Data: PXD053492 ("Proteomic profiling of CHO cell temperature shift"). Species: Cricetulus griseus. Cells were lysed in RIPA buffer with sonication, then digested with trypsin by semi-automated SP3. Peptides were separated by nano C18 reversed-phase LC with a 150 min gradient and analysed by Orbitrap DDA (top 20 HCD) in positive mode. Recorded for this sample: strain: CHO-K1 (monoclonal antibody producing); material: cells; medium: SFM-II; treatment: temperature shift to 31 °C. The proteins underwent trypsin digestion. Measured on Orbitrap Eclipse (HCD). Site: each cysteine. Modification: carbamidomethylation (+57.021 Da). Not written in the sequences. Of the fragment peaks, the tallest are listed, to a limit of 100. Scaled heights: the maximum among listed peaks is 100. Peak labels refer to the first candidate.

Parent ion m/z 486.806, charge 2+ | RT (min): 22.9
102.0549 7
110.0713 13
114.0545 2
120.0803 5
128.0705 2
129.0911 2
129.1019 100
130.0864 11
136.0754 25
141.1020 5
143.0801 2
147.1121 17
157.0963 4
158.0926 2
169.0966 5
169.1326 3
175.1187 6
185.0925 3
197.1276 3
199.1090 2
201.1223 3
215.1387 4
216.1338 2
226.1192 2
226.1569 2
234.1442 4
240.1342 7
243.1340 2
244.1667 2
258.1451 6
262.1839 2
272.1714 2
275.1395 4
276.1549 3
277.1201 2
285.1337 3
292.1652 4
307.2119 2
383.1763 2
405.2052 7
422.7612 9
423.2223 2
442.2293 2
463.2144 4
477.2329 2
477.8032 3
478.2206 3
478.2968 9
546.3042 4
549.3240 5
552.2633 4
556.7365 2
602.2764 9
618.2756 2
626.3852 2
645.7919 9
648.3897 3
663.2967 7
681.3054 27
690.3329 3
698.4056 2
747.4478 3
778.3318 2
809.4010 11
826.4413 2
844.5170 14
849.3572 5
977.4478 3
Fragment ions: 129.1019 is y1-H2O; 130.0864 is y1-NH3; 147.1121 is y1; 216.1338 is y2-H2O; 226.1569 is b2; 234.1442 is y2; 307.2119 is b3-H2O; 422.7612 is y8^2; 477.8032 is precursor-H2O^2; 478.2968 is precursor-NH3^2; 549.3240 is y5; 626.3852 is b6; 648.3897 is y6; 844.5170 is y8
Peptide call: KPVVTTISK
Estimated probability: 0.99
Formula: C44H81N11O13
Explained intensity: 42%
Cleavages seen: 7 of 8
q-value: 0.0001
Stretches of unproven order: none
Another precursor seems to contribute: YKEEFEK/2 at m/z 486.74, with 276.1549 is y2; 292.1652 is b2; 423.2223 is y3; 552.2633 is y4; 681.3054 is y5; 809.4010 is y6